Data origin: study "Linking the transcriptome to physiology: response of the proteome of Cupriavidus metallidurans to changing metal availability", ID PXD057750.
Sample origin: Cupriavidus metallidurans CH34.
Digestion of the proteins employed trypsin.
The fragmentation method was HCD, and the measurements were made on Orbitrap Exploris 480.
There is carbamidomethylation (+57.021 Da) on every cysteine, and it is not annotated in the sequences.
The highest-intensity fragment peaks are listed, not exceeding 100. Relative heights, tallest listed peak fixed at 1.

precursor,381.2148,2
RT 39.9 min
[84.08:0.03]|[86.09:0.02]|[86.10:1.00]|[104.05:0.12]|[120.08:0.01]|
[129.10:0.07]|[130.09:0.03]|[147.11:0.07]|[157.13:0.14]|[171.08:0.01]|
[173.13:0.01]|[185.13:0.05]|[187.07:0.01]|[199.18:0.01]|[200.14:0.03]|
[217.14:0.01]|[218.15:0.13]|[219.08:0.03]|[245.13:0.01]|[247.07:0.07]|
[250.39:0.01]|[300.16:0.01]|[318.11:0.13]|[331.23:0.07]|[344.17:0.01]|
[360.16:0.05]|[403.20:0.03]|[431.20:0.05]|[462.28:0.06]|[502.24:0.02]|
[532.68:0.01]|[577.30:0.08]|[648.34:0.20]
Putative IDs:
- IADMLAK (confident)
Modified residues: none
Formula: C33H60N8O10S
Error: -0.3 ppm
Bonds covered: 6 of 6
Measured neutral mass: 760.415 Da
Stretches of unproven order: none
Assigned peaks:
mz,ion
84.08,K-NH3 immonium
86.10,L/I immonium
104.05,M immonium
129.10,y1-H2O
130.09,y1-NH3
147.11,y1
157.13,a2
185.13,b2
187.07,int(AD)
200.14,y2-H2O
217.14,int(ML-CO)
218.15,y2
219.08,int(DM-CO)
245.13,int(ML)
247.07,int(DM)
300.16,b3
318.11,int(ADM)
331.23,y3
360.16,int(DML)
403.20,a4
431.20,b4
462.28,y4
577.30,y5
648.34,y6